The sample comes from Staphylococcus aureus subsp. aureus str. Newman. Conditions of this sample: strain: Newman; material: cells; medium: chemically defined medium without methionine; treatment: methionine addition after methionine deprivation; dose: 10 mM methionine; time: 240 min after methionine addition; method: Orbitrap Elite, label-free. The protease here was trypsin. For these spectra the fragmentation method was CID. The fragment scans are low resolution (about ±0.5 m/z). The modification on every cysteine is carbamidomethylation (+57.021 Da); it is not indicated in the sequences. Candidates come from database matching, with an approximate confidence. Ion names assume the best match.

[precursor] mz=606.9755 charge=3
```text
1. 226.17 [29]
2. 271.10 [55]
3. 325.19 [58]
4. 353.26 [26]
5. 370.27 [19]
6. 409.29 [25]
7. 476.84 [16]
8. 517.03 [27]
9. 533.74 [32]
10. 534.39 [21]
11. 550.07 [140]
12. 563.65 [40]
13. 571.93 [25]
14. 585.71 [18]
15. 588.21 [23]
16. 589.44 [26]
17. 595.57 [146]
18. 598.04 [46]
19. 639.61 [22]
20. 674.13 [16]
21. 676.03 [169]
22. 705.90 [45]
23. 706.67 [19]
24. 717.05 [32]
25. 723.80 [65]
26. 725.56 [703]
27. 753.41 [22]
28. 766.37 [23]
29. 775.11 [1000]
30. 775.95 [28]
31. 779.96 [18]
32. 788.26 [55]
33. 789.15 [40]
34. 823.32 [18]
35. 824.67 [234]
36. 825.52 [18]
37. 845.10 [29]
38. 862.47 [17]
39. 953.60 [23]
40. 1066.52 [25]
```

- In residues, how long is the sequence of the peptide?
  16 amino acid residues.

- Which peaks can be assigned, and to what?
  - 409.29: y3 +YVK
- 676.03: y11^2+
- 725.56: y12^2+ +V
- 775.11: y13^2+ +V
- 824.67: y14^2+ +V
- 550.07: y14^3+
- 271.10: b3 +GNV
- 370.27: b4 +V
- 705.90: b13^2+
- 353.26: b4-NH3

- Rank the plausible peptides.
  GNVVVFHANKNDDYVK
Assignment confidence: confident
Close rivals: none

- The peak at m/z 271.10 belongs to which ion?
  The peak at m/z 271.10 is the ion b3, which here means the first 3 residues (GNV), charge 1+.

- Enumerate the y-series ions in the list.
  y3, y11, y12, y13 and y14.

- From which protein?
  Signal peptidase IB (spsB, P0A070), residues 62 to 77; the same sequence is also encoded elsewhere (other genes: 2).